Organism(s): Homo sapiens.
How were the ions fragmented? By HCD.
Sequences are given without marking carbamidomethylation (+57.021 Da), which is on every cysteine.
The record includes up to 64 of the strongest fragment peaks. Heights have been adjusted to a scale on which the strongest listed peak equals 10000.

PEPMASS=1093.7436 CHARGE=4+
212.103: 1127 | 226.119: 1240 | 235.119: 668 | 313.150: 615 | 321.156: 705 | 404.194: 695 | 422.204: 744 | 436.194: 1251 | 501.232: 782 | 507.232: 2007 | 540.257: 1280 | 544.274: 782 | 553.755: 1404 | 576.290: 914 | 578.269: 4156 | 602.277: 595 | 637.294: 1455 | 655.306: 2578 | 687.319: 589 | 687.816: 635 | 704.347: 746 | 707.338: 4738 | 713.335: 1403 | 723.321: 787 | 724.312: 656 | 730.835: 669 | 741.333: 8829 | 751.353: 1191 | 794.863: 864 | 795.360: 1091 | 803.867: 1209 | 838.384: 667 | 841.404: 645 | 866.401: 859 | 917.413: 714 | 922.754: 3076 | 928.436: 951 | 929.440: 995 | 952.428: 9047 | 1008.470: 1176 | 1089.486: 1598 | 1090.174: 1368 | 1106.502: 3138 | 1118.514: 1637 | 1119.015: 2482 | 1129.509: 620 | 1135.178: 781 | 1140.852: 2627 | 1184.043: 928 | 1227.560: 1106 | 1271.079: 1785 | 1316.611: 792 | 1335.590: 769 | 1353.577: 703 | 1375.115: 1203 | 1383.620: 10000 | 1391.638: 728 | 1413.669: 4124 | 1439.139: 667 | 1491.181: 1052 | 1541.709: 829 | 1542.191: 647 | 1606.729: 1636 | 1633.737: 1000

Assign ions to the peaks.
212.103: int(NP), 226.119: int(QP), 235.119: int(PH), 313.150: int(SQP), 321.156: y2-NH3, 436.194: b4, 501.232: int(PSTSQ), 507.232: b5, 540.257: int(PHAAY), 553.755: b11²⁺, 576.290: y4, 578.269: b6, 602.277: b12²⁺, 687.319: y5-NH3, 687.816: b14-NH3²⁺, 704.347: y5, 707.338: y11²⁺, 713.335: a7, 723.321: b7-H2O, 724.312: b7-NH3, 730.835: b15-H2O²⁺, 741.333: b7, 794.863: b16-H2O²⁺, 795.360: b16-NH3²⁺, 803.867: b16²⁺, 838.384: b8, 841.404: y6, 922.754: y24³⁺, 928.436: y7, 929.440: y15²⁺, 952.428: b9, 1008.470: y17²⁺, 1089.486: y29³⁺, 1106.502: b11, 1118.514: y19²⁺, 1119.015: y19²⁺ iso1, 1140.852: y31³⁺, 1184.043: y20²⁺, 1227.560: y21²⁺, 1271.079: y22²⁺, 1316.611: y10, 1375.115: y24-NH3²⁺, 1383.620: y24²⁺, 1391.638: b14, 1413.669: y11, 1439.139: y25-NH3²⁺, 1491.181: y26²⁺, 1606.729: b16, 1633.737: y29²⁺

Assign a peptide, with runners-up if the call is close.
SNPHAAYPNPGPSTSQPQSSMGYSATSQQPPQYSHQTHRY 99%

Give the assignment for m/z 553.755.
The peak at m/z 553.755 belongs to b11²⁺, i.e. the first 11 residues (SNPHAAYPNPG), charge 2+.

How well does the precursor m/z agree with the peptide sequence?
Theoretical m/z 1093.7429; mass error +0.7 ppm.